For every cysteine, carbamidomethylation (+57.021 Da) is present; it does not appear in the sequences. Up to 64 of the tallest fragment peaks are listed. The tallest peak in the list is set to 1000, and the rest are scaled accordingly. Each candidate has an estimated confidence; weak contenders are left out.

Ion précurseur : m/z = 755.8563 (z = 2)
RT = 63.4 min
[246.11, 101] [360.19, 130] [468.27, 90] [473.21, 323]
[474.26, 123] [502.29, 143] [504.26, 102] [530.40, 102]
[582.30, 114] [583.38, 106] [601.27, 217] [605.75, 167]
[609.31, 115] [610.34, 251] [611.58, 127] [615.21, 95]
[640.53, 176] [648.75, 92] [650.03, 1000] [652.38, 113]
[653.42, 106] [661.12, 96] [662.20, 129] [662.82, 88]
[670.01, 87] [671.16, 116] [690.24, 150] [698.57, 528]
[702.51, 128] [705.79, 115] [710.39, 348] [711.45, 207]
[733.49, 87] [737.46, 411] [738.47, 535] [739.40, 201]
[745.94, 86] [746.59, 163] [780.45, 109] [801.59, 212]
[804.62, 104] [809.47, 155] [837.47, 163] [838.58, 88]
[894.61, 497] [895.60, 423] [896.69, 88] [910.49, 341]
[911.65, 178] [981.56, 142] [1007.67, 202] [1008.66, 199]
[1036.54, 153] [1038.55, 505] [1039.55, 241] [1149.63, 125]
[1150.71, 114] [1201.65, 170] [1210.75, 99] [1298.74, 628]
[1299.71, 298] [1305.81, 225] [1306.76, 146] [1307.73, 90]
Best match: DPPYGATVTFEGEK, 99%
PTMs: none | Formula: C68H99N15O24 | Calculated mass: 1509.6987 Da | Precursor mass error: -0.5 ppm | Intensity explained: 44% | Cleavages seen: 9 of 13 | From protein: Peptidase, M20 (Glutamate carboxypeptidase) family (MXAN_0543, Q1DEW1) | Location: 418-431 | Organism: Myxococcus xanthus | Neutral mass: 1509.698 Da
Fragment matches: 609.31: y(5), 710.39: y(6), 809.47: y(7), 910.49: y(8), 981.56: y(9), 1038.55: y(10), 1201.65: y(11), 1298.74: y(12), 650.03: y(12)^2+, 698.57: y(13)^2+, 473.21: b(4), 530.40: b(5), 601.27: b(6), 502.29: a(5), 474.26: b(4) iso1, 711.45: y(6) iso1, 911.65: y(8) iso1, 1039.55: y(10) iso1, 1299.71: y(12) iso1

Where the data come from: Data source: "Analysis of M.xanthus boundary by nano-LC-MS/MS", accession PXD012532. Sample species: Myxococcus xanthus DK 1622. Sample conditions: strain: DK1622; material: colony cells from interaction zone; medium: CTT agar (1.5%); pairing: wild type with wild type (non-boundary); genotype: wild type. Enzyme used for proteolysis: trypsin. Recorded with CID fragmentation (instrument: LTQ Orbitrap Velos). MS2 resolution: low (0.5 m/z tolerance).